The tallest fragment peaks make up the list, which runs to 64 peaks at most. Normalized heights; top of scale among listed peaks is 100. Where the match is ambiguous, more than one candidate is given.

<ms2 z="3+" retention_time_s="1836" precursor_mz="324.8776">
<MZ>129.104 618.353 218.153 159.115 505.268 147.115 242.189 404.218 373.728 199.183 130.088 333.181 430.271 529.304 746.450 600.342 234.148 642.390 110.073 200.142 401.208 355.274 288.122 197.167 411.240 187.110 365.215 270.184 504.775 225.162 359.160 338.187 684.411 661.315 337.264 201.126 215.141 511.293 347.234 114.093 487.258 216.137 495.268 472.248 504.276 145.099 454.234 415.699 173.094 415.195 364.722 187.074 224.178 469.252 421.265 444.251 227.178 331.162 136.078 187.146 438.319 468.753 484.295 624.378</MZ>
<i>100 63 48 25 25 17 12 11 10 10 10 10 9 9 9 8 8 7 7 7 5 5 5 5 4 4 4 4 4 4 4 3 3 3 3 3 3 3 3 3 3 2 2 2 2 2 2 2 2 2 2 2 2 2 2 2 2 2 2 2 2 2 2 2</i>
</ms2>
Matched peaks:
147.115 y1 +K
218.153 y2 +A
333.181 y3 +D
404.218 y4 +A
505.268 y5 +T
618.353 y6 +L
746.450 y7 +K
373.728 y7++
430.271 y8++ +L
227.178 b2 +IL
355.274 b3 +K
129.104 y1-H2O
130.088 y1-NH3
200.142 y2-H2O
201.126 y2-NH3
487.258 y5-H2O
600.342 y6-H2O
364.722 y7-H2O++
365.215 y7-NH3++
421.265 y8-H2O++
337.264 b3-H2O
199.183 a2
145.099 internal TA-CO
173.094 internal TA
187.074 internal AD
187.146 internal LT-CO
215.141 internal LT
242.189 internal LK
288.122 internal TAD
359.160 internal TADA
401.208 internal LTAD
First choice: ILKLTADAK (0.99)
Precursor mass error: +9.7 ppm; Explained intensity: 75%; Protein: COMM domain-containing protein 4 (COMMD4, Q9H0A8); Protein positions: 51-59; Organism: Homo sapiens

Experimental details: Material from Homo sapiens was analysed. The proteins were cleaved with trypsin. Fragmentation = HCD.